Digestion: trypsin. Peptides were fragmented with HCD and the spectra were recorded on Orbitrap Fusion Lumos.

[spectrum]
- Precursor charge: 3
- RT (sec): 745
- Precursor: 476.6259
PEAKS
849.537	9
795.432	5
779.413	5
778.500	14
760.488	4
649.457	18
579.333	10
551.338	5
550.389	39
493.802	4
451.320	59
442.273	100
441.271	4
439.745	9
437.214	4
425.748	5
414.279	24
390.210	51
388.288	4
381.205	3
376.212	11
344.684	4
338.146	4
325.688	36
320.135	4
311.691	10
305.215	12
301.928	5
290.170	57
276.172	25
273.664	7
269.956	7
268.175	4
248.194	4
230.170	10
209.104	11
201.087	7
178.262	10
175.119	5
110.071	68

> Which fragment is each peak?
451.320 [y1] | 550.389 [y2] | 649.457 [y3] | 778.500 [y4] | 849.537 [y5] | 493.802 [y6++] | 442.273 [b1] | 579.333 [b2] | 290.170 [b2++] | 325.688 [b3++] | 779.413 [b4] | 390.210 [b4++] | 439.745 [b5++] | 760.488 [y4-H2O] | 381.205 [b4-H2O++] | 414.279 [a1] | 551.338 [a2] | 201.087 [int(AE)] | 209.104 [int(HA)] | 320.135 [int(HAE-H2O)] | 338.146 [int(HAE)] | 437.214 [int(HAEV)] | 110.071 [immonium H] | 305.215 [tag ion]

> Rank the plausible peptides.
(tmtpro)-HHAEVVK(tmtpro)
Certainty: 99%

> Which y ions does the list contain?
y1, y2, y3, y4, y5 and y6.

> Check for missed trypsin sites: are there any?
Missed sites: 0.

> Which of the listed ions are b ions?
b1, b2, b3, b4 and b5.